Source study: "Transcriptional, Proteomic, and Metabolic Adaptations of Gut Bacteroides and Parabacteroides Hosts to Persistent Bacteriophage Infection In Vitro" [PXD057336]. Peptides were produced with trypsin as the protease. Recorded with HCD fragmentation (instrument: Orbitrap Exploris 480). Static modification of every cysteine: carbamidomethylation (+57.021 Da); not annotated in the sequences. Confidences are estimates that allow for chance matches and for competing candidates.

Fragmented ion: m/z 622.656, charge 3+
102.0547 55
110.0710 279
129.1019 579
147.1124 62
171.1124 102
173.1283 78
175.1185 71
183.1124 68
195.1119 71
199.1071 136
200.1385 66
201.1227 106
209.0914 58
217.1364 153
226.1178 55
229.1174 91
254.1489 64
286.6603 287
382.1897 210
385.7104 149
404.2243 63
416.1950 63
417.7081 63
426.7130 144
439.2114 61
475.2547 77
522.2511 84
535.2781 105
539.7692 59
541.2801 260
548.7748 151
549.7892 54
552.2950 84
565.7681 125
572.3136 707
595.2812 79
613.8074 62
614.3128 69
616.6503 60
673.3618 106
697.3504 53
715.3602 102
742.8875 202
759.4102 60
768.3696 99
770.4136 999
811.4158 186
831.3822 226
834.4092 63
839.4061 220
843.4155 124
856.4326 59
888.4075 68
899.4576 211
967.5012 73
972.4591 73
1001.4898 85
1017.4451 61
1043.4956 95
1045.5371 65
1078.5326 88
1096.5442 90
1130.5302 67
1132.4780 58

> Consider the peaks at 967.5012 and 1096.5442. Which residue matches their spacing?
The interval measures 129.0430 and matches glutamate (E), residue mass 129.0426.

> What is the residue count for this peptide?
Length: 18 residues.

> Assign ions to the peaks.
[(770.4136, "y8"), (572.3136, "y6"), (286.6603, "y6++"), (110.0710, "immonium H"), (541.2801, "y11-NH3++"), (839.4061, "b8"), (899.4576, "y9"), (382.1897, "b3"), (742.8875, "y15++"), (811.4158, "y16++"), (217.1364, "a2"), (548.7748, "b10++"), (385.7104, "y8++"), (199.1071, "internal PT"), (673.3618, "y7"), (201.1227, "internal LS"), (171.1124, "internal GL"), (768.3696, "b7"), (1096.5442, "b10"), (1078.5326, "b10-H2O"), (552.2950, "b5"), (173.1283, "internal LS-CO"), (967.5012, "b9"), (175.1185, "y1"), (614.3128, "y12++"), (183.1124, "internal LS-H2O"), (200.1385, "internal AK"), (404.2243, "y4"), (439.2114, "b4"), (616.6503, "parent-H2O+++"), (539.7692, "b10-H2O++"), (102.0547, "immonium E")]

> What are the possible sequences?
MLHGLSEAKEPTPASAAR
Chance of being right: 0.99
Also possible: n/a

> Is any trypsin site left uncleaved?
1 missed, following K9.